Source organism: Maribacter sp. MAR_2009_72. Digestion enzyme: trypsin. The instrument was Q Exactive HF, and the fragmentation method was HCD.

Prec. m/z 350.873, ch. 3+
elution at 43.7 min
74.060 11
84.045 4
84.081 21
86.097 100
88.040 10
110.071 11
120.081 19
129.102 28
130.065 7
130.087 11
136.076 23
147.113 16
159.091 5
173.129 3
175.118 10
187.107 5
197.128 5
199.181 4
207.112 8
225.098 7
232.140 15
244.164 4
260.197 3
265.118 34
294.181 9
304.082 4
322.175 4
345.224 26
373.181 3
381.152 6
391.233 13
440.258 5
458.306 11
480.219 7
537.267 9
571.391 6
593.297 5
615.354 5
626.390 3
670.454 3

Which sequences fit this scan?
N[Deamidated]GAHVLLLGR
Chance of being right: 95%
Other contenders: nothing close

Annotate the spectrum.
* 175.12 = y1
* 232.14 = y2
* 345.22 = y3
* 458.31 = y4
* 571.39 = y5
* 670.45 = y6
* 381.15 = b4
* 480.22 = b5
* 593.30 = b6
* 88.04 = a1
* 86.10 = immonium L/I
* 110.07 = immonium H

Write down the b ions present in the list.
b4, b5 and b6.

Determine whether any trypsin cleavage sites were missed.
Missed cleavages: none.

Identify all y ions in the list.
y1, y2, y3, y4, y5 and y6.

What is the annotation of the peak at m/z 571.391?
That's y5 at m/z 571.391, in other words the last 5 residues (LLLGR), charge 1+.